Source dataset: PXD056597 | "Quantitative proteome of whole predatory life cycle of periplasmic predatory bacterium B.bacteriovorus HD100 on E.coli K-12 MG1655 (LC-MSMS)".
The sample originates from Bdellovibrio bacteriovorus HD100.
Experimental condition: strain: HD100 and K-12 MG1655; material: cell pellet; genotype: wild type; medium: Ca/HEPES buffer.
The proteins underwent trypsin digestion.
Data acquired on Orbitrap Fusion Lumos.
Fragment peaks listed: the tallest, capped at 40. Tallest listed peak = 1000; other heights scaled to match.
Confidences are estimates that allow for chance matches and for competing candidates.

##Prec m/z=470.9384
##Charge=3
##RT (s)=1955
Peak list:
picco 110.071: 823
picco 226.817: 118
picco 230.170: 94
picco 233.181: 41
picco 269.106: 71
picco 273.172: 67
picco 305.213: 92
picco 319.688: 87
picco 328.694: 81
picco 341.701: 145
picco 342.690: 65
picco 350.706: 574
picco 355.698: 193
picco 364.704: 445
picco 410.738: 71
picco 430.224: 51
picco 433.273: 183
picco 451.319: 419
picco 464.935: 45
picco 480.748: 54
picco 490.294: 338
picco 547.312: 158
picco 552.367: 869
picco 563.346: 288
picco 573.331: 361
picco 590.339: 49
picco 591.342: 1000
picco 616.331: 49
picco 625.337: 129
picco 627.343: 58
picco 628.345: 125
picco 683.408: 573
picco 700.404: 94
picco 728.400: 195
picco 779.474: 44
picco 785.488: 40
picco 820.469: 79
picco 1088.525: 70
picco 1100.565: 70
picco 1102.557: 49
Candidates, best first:
1. [TMTpro]-QGTHMTK[TMTpro]: 0.99
Modifications: a TMTpro tag on the N-terminus and a TMTpro tag on K7 | Monoisotopic mass: 1409.7946 Da | Precursor mass error: -0.9 ppm | Intensity explained: 75% | Bond coverage: 6 of 6 | Species: Bdellovibrio bacteriovorus | Precursor neutral mass: 1409.793 Da
Ions assigned: 451.319 = y1 | 552.367 = y2 | 683.408 = y3 | 820.469 = y4 | 410.738 = y4²⁺ | 433.273 = b1 | 490.294 = b2 | 591.342 = b3 | 728.400 = b4 | 364.704 = b4²⁺ | 430.224 = b5²⁺ | 480.748 = b6²⁺ | 573.331 = b3-H2O | 355.698 = b4-H2O²⁺ | 563.346 = a3 | 700.404 = a4 | 464.935 = precursor-H2O³⁺ | 269.106 = internal HM | 110.071 = immonium H | 305.213 = intact tag